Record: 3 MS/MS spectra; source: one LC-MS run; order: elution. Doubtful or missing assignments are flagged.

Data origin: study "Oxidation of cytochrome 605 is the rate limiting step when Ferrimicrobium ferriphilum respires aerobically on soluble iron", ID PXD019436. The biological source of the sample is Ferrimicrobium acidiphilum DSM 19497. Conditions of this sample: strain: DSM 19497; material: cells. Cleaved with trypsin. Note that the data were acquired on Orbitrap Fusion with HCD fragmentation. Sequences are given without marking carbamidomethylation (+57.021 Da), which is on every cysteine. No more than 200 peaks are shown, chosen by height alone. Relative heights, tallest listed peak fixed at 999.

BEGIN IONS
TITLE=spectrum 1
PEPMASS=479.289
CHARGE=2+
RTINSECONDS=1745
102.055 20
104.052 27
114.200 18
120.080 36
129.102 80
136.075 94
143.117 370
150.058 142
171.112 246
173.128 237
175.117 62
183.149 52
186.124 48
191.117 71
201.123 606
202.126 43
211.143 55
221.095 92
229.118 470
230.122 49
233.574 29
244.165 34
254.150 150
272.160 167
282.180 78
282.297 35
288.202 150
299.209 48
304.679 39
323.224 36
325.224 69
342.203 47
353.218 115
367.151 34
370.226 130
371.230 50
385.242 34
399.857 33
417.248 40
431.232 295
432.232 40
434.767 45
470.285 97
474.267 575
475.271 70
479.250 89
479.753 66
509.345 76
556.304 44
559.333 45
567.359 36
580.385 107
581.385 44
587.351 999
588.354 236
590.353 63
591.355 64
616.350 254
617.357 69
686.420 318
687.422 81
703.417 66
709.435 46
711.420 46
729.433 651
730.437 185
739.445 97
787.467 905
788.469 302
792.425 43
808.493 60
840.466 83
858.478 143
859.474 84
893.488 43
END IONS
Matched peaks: 587.351 [y5] | 787.467 [y7] | 201.123 [internal VT] | 474.267 [y4] | 143.117 [a2] | 686.420 [y6] | 788.469 [y7 13C] | 171.112 [b2] | 173.128 [internal VT-CO] | 588.354 [y5 13C] | 272.160 [b3] | 254.150 [b3-H2O] | 288.202 [y2] | 353.218 [b4-H2O] | 470.285 [precursor-H2O++] | 687.422 [y6 13C] | 475.271 [y4 13C] | 175.117 [y1] | 371.230 [internal TVLG] | 434.767 [y8-H2O++] | 202.126 [internal VT 13C] | 417.248 [y3] | 244.165 [a3]
Sequence: AVTVLGQ[Deamidated]IR
P(correct): 99%
Modifications: deamidation on Q7
Molecular formula: C42H76N12O13
Calculated mass: 956.5655 Da
Bonds covered: 7 of 8
Precursor neutral mass: 956.563 Da
Order taken from the database: A1-V2

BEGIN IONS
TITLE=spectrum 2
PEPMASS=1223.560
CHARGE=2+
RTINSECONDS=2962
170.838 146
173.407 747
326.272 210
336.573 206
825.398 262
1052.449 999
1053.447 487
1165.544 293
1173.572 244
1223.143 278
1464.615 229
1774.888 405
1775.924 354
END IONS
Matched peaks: 1052.449 [y11] | 1053.447 [y11 13C] | 1165.544 [y12] | 825.398 [b6]
Sequence: TFLWNYGQGDVLPTGGQMFGSGN
P(correct): 60%
Precursor neutral mass: 2445.105 Da

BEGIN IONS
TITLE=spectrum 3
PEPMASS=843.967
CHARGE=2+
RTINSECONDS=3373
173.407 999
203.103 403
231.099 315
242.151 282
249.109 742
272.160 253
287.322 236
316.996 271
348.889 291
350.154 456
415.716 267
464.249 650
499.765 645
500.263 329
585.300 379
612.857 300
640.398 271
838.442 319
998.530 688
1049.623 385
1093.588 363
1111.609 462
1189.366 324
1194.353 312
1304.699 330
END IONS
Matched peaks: 249.109 [y2] | 998.530 [b11] | 1111.609 [b12] | 350.154 [y3] | 585.300 [b6] | 1093.588 [b12-H2O] | 838.442 [b9-H2O] | 231.099 [y2-H2O] | 272.160 [b3]
Sequence: SALQNAASIAALLLTTE
P(correct): 90%
Modifications: none
Molecular formula: C73H127N19O26
Calculated mass: 1685.9200 Da
Bonds covered: 6 of 16
Precursor neutral mass: 1685.919 Da
Order taken from the database: S1-L3, Q4-A6, A7-A11, T16-E17